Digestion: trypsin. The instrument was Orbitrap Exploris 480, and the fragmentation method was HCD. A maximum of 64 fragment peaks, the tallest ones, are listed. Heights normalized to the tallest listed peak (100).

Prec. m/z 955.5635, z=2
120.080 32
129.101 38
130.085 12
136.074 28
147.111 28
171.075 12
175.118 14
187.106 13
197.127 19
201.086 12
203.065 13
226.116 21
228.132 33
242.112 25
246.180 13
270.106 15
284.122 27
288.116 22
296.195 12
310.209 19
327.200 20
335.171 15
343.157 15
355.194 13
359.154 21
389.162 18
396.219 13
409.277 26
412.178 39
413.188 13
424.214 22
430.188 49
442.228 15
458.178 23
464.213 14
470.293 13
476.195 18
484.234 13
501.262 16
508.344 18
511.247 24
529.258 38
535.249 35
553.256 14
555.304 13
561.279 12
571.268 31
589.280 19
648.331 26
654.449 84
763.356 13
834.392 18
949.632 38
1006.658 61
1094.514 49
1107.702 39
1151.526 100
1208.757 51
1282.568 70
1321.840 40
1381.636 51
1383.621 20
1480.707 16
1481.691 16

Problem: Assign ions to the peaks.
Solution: 654.449 (y6) | 1006.658 (y10) | 1208.757 (y12) | 1321.840 (y13) | 1107.702 (y11) | 949.632 (y9) | 129.101 (y1-H2O) | 571.268 (b6-H2O) | 147.111 (y1) | 409.277 (int(VPVI)) | 242.112 (b3-H2O) | 458.178 (b5-H2O) | 288.116 (int(SAE)) | 589.280 (b6) | 310.209 (int(PVI)) | 508.344 (int(PVIVV)) | 389.162 (b4) | 476.195 (b5) | 270.106 (int(SAE-H2O)) | 246.180 (y2) | 355.194 (int(TGPV)) | 171.075 (b2-H2O) | 561.279 (a6) | 296.195 (int(PVV)) | 130.085 (y1-NH3)

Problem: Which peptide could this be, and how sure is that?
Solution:
#1 TSAESILTTGPVVPVIVVK: near certain
Looks chimeric with: DSVGAVVMGPYADLAEGMK/2 at m/z 955.45, with 203.065 (b2) | 335.171 (y3) | 359.154 (b4) | 430.188 (b5) | 464.213 (y4) | 529.258 (b6) | 535.249 (y5) | 648.331 (y6) | 763.356 (y7) | 834.392 (y8) | 1094.514 (y10) | 1151.526 (y11) | 1282.568 (y12) | 1381.636 (y13) | 1480.707 (y14)